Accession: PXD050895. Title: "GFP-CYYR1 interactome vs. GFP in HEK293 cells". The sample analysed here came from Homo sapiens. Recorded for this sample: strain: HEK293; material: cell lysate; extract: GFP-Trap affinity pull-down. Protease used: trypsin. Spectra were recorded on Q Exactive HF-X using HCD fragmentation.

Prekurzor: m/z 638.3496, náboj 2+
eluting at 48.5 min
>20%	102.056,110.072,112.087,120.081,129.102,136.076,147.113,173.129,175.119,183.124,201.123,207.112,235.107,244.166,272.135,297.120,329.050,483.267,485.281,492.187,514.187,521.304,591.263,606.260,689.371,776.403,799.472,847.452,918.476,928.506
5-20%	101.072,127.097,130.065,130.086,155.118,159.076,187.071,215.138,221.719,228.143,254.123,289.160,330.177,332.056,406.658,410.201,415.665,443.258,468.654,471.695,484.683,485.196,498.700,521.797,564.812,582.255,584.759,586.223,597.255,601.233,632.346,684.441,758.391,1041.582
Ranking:
1. FSIEDLKAQPK	confident
Elemental formula: C58H94N14O18; Calculated monoisotopic mass: 1274.6871 Da; Mass error: -1.9 ppm; Share of listed intensity explained: 32%; Protein: Thymocyte nuclear protein 1 (THYN1, Q9P016); Species: Homo sapiens; Residues the ladder does not order: L6-K7, A8-Q9
Assignments:
immonium Q: 101.07
immonium E: 102.06
immonium F: 120.08
y_1-H2O+: 129.10
y_1-NH3+: 130.09
y_1+: 147.11
a_2+: 207.11
b_2+: 235.11
y_2+: 244.17
b_3-H2O+: 330.18
y_4+: 443.26
y_9++: 521.30
y_10++: 564.81
y_6+: 684.44
y_7+: 799.47
y_8+: 928.51
y_9+: 1041.58